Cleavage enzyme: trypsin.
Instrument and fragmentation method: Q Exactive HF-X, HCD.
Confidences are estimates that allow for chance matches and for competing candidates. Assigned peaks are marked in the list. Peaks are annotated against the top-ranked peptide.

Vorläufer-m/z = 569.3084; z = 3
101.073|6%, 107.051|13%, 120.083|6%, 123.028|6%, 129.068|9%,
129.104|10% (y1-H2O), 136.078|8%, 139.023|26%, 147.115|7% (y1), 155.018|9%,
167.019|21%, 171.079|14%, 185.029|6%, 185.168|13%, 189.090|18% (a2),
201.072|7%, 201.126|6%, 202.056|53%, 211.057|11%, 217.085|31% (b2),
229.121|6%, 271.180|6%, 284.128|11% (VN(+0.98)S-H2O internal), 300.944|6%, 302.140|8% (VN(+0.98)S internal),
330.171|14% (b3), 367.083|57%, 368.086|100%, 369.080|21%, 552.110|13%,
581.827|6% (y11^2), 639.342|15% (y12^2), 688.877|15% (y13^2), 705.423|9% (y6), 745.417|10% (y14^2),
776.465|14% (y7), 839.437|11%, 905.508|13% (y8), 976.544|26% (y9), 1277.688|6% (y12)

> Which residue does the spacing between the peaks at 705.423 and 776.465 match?
The distance between the peaks is 71.042, which fits the residue mass of alanine (A), 71.037.

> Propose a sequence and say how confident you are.
TDLVN(+0.98)SVAEATELSKK
Probability: 99%
Other contenders: none close